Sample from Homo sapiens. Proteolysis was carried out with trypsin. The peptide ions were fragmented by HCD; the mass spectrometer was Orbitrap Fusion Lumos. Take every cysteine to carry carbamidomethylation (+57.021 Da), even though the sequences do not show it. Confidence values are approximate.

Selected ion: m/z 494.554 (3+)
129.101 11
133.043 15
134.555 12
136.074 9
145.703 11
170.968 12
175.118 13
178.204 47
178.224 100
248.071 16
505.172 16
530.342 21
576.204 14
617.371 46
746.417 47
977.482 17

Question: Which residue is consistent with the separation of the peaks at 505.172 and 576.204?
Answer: The separation is 71.032, consistent with alanine (A) at residue mass 71.037.

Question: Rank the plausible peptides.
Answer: SCEQACESLK(+114.04)R (0.99)

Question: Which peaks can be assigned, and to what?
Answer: 133.043 (immonium C(cam)); 175.118 (y1); 248.071 (b2); 505.172 (b4); 530.342 (y3); 576.204 (b5); 617.371 (y4); 746.417 (y5); 977.482 (y7)

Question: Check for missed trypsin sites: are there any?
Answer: Missed sites: 0.